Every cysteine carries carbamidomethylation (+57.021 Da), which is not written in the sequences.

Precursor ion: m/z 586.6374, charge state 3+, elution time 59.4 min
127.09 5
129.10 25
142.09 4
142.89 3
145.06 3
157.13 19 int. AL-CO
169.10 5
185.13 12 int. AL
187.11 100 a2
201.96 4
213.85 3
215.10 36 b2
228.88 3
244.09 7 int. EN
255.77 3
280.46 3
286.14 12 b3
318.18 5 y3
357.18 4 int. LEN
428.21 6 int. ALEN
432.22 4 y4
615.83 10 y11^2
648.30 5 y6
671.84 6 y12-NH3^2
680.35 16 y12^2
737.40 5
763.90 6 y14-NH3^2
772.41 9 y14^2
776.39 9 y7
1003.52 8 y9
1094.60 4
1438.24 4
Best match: DVALENLNLKESNKGN
Estimated probability: 99%
Chemical formula: C73H124N22O28
Precursor error: -2.9 ppm
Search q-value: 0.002
Peptide ends: one end was not made by the enzyme

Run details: Protein cleavage by Asp-N. Fragmentation by HCD; spectra measured on Orbitrap Exploris 480.